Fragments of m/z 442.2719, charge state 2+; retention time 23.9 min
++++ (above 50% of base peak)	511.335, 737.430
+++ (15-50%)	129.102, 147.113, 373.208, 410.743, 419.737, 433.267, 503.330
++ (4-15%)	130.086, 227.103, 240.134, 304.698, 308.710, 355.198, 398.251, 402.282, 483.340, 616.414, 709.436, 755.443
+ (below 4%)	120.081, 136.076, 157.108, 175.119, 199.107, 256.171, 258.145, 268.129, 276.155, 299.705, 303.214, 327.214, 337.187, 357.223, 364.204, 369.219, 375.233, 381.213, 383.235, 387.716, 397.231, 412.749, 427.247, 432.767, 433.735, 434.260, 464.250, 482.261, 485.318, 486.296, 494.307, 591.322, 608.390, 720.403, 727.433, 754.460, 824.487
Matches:
#1 RGLALPEK 99%
Molecular formula: C39H70N12O11; Calculated monoisotopic mass: 882.5287 Da; Explained intensity: 70%; Bonds covered: 6 of 7; Order not shown by the fragments: G2-L3
Assigned peaks: 129.102 is y1-H2O; 130.086 is y1-NH3; 147.113 is y1; 199.107 is int PE-CO; 227.103 is int PE; 256.171 is b5++; 258.145 is y2-H2O; 276.155 is y2; 304.698 is b6++; 327.214 is b3; 355.198 is y3-H2O; 369.219 is b7++; 373.208 is y3; 398.251 is b4; 433.267 is precursor-H2O++; 483.340 is a5; 486.296 is y4; 494.307 is b5-NH3; 511.335 is b5; 608.390 is b6; 709.436 is a7; 720.403 is b7-NH3; 727.433 is y7; 737.430 is b7

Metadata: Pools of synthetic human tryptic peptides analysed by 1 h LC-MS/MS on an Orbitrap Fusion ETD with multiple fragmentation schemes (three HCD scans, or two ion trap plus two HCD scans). Sample conditions: run type: standard. Dissociation method: HCD. The peptides are synthetic standards.